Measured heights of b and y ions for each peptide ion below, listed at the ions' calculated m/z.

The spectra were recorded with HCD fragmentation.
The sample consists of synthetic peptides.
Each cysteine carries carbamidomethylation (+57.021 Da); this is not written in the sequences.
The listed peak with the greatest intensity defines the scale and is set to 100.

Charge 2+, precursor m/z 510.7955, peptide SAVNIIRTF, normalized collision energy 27
pic 159.076 / 29 <b2>
pic 166.086 / 7 <y1>
pic 258.145 / 14 <b3>
pic 267.134 / 7 <y2>
pic 325.205 / 1 <y5^2+>
pic 372.188 / 13 <b4>
pic 377.732 / 1 <b7^2+>
pic 382.227 / 2 <y6^2+>
pic 423.235 / 22 <y3>
pic 431.761 / 11 <y7^2+>
pic 485.272 / 8 <b5>
pic 536.319 / 69 <y4>
pic 598.356 / 2 <b6>
pic 649.403 / 37 <y5>
pic 754.457 / 7 <b7>
pic 763.446 / 100 <y6>
pic 855.505 / 3 <b8>
pic 862.515 / 27 <y7>
pic 933.552 / 1 <y8>

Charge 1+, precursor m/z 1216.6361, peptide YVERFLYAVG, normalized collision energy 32
pic 263.139 / 14 <b2>
pic 548.283 / 56 <b4>
pic 695.351 / 22 <b5>
pic 808.435 / 34 <b6>
pic 825.462 / 100 <y7>
pic 971.499 / 33 <b7>
pic 1042.536 / 39 <b8>
pic 1141.604 / 34 <b9>

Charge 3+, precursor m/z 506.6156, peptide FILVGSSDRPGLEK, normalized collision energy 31
pic 147.113 / 58 <y1>
pic 261.160 / 34 <b2>
pic 276.155 / 3 <y2>
pic 374.244 / 8 <b3>
pic 494.757 / 4 <y9^2+>
pic 523.267 / 45 <y10^2+>
pic 543.314 / 4 <y5>
pic 572.801 / 56 <y11^2+>
pic 629.344 / 100 <y12^2+>
pic 685.886 / 7 <y13^2+>
pic 699.415 / 3 <y6>
pic 901.474 / 6 <y8>
pic 988.506 / 3 <y9>
pic 1045.527 / 27 <y10>
pic 1144.596 / 3 <y11>

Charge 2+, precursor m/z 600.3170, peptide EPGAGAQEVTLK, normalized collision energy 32
pic 147.113 / 24 <y1>
pic 227.103 / 2 <b2>
pic 260.197 / 17 <y2>
pic 284.124 / 2 <b3>
pic 355.161 / 1 <b4>
pic 359.211 / 4 <y6^2+>
pic 361.245 / 46 <y3>
pic 394.729 / 2 <y7^2+>
pic 412.183 / 1 <b5>
pic 423.240 / 2 <y8^2+>
pic 458.759 / 3 <y9^2+>
pic 460.313 / 21 <y4>
pic 483.220 / 1 <b6>
pic 487.269 / 2 <y10^2+>
pic 535.796 / 24 <y11^2+>
pic 589.356 / 26 <y5>
pic 611.278 / 2 <b7>
pic 717.414 / 41 <y6>
pic 740.321 / 1 <b8>
pic 788.451 / 30 <y7>
pic 839.389 / 1 <b9>
pic 845.473 / 100 <y8>
pic 916.510 / 7 <y9>
pic 940.437 / 1 <b10>
pic 973.531 / 34 <y10>
pic 1070.584 / 1 <y11>

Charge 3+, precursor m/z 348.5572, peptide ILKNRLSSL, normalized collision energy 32
pic 132.102 / 100 <y1>
pic 219.134 / 27 <y2>
pic 227.175 / 28 <b2>
pic 313.211 / 30 <b5^2+>
pic 369.753 / 5 <b6^2+>
pic 409.248 / 26 <y7^2+>
pic 413.269 / 7 <b7^2+>
pic 456.785 / 3 <b8^2+>
pic 465.790 / 9 <y8^2+>
pic 575.351 / 6 <y5>
pic 625.414 / 16 <b5>
pic 689.394 / 85 <y6>
pic 817.489 / 27 <y7>
pic 825.531 / 6 <b7>

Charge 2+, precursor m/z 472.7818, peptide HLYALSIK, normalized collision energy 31
pic 147.113 / 62 <y1>
pic 251.150 / 100 <b2>
pic 260.197 / 19 <y2>
pic 347.229 / 24 <y3>
pic 414.214 / 12 <b3>
pic 460.313 / 11 <y4>
pic 485.251 / 19 <b4>
pic 531.350 / 11 <y5>
pic 598.335 / 23 <b5>
pic 694.413 / 96 <y6>
pic 807.497 / 43 <y7>

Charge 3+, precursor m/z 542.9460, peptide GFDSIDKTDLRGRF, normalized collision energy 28
pic 166.086 / 2 <y1>
pic 205.097 / 12 <b2>
pic 320.124 / 7 <b3>
pic 322.187 / 2 <y2>
pic 324.701 / 100 <y5^2+>
pic 379.209 / 1 <y3>
pic 382.214 / 1 <y6^2+>
pic 407.156 / 3 <b4>
pic 432.738 / 1 <y7^2+>
pic 496.785 / 15 <y8^2+>
pic 520.240 / 1 <b5>
pic 554.299 / 25 <y9^2+>
pic 610.841 / 13 <y10^2+>
pic 635.267 / 1 <b6>
pic 648.394 / 1 <y5>
pic 654.357 / 28 <y11^2+>
pic 711.870 / 63 <y12^2+>
pic 763.362 / 1 <b7>
pic 785.405 / 1 <y13^2+>
pic 979.437 / 20 <b9>

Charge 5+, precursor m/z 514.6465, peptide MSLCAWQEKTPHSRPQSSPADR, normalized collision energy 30
pic 175.119 / 26 <y1>
pic 219.080 / 11 <b2>
pic 229.622 / 5 <y4^2+>
pic 445.557 / 18 <y12^3+>
pic 458.236 / 18 <y4>
pic 479.239 / 11 <y13^3+>
pic 550.776 / 16 <y10^2+>
pic 564.952 / 18 <y15^3+>
pic 607.638 / 24 <y16^3+>
pic 667.832 / 57 <y12^2+>
pic 669.665 / 30 <y17^3+>
pic 693.344 / 71 <y18^3+>
pic 718.355 / 24 <y13^2+>
pic 746.687 / 100 <y19^3+>
pic 782.403 / 11 <y14^2+>
pic 784.382 / 10 <y20^3+>
pic 846.924 / 16 <y15^2+>

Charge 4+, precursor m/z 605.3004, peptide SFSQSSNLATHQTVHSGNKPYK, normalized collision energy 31
pic 147.113 / 8 <y1>
pic 235.108 / 79 <b2>
pic 322.140 / 9 <b3>
pic 407.229 / 37 <y3>
pic 465.743 / 21 <y8^2+>
pic 627.990 / 9 <y17^3+>
pic 657.001 / 72 <y18^3+>
pic 698.360 / 47 <y12^2+>
pic 699.687 / 7 <y19^3+>
pic 728.698 / 54 <y20^3+>
pic 748.884 / 41 <y13^2+>
pic 784.402 / 83 <y14^2+>
pic 793.420 / 24 <y7>
pic 840.944 / 11 <y15^2+>
pic 897.966 / 27 <y16^2+>
pic 930.479 / 28 <y8>
pic 941.482 / 37 <y17^2+>
pic 984.998 / 100 <y18^2+>

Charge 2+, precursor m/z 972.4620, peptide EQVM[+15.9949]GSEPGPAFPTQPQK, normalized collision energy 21
pic 147.113 / 2 <y1>
pic 258.108 / 3 <b2>
pic 275.171 / 1 <y2>
pic 357.177 / 3 <b3>
pic 372.224 / 37 <y3>
pic 500.283 / 3 <y4>
pic 504.212 / 6 <b4>
pic 561.234 / 2 <b5>
pic 584.311 / 3 <y11^2+>
pic 601.330 / 1 <y5>
pic 648.266 / 6 <b6>
pic 648.833 / 1 <y12^2+>
pic 698.383 / 55 <y6>
pic 777.308 / 30 <b7>
pic 794.377 / 14 <y15^2+>
pic 843.911 / 18 <y16^2+>
pic 845.452 / 13 <y7>
pic 874.361 / 1 <b8>
pic 907.941 / 1 <y17^2+>
pic 916.489 / 1 <y8>
pic 1013.541 / 9 <y9>
pic 1070.563 / 4 <y10>
pic 1099.472 / 5 <b11>
pic 1167.616 / 100 <y11>
pic 1246.541 / 20 <b12>
pic 1296.658 / 10 <y12>
pic 1383.690 / 4 <y13>
pic 1440.712 / 12 <y14>
pic 1444.641 / 2 <b14>
pic 1572.700 / 10 <b15>
pic 1587.747 / 4 <y15>
pic 1686.816 / 1 <y16>
pic 1797.811 / 1 <b17>